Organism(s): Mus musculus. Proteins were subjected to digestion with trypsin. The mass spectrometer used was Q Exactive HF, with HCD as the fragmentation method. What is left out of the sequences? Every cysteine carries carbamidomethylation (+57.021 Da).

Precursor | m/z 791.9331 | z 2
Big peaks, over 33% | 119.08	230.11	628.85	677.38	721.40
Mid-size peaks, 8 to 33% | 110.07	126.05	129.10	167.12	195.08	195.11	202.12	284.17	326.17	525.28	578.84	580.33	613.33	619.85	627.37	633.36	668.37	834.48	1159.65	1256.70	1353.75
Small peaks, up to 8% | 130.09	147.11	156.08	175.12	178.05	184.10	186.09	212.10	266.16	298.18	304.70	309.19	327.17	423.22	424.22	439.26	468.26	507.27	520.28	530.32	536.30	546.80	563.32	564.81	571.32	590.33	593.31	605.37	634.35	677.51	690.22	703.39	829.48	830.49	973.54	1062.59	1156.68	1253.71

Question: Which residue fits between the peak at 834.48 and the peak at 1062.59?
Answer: A difference of 228.11 is observed; it matches lysine (K) with succinylation, residue mass 228.11.

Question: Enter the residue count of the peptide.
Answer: 14 amino acid residues.

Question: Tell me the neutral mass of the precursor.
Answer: Evaluating 2 × (m/z − 1.00728) gives 1581.852 Da.

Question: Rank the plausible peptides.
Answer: TQPPPK[Succinyl]LPVGPSHK (0.99)

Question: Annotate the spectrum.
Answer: 147.11 [y1], 284.17 [y2], 468.26 [y4], 525.28 [y5], 721.40 [y7], 834.48 [y8], 1062.59 [y9], 1159.65 [y10], 580.33 [y10++], 1256.70 [y11], 628.85 [y11++], 1353.75 [y12], 677.38 [y12++], 230.11 [b2], 327.17 [b3], 424.22 [b4], 129.10 [y1-H2O], 130.09 [y1-NH3], 266.16 [y2-H2O], 507.27 [y5-H2O], 703.39 [y7-H2O], 571.32 [y10-H2O++], 619.85 [y11-H2O++], 668.37 [y12-H2O++], 212.10 [b2-H2O], 423.22 [b7-NH3++], 202.12 [a2], 167.12 [int. PP-CO], 195.11 [int. PP], 298.18 [int. PK[Succinyl]-CO], 326.17 [int. PK[Succinyl]], 439.26 [int. PK[Succinyl]L], 520.28 [int. PPPK[Succinyl]], 536.30 [int. PPK[Succinyl]L], 633.36 [int. PPPK[Succinyl]L], 110.07 [imm H]

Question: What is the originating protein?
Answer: NADH dehydrogenase [ubiquinone] 1 alpha subcomplex subunit 7 (Ndufa7, Q9Z1P6), residues 35 to 48.

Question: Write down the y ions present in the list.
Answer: y1, y2, y4, y5, y7, y8, y9, y10, y11 and y12.

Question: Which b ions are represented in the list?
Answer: b2, b3 and b4.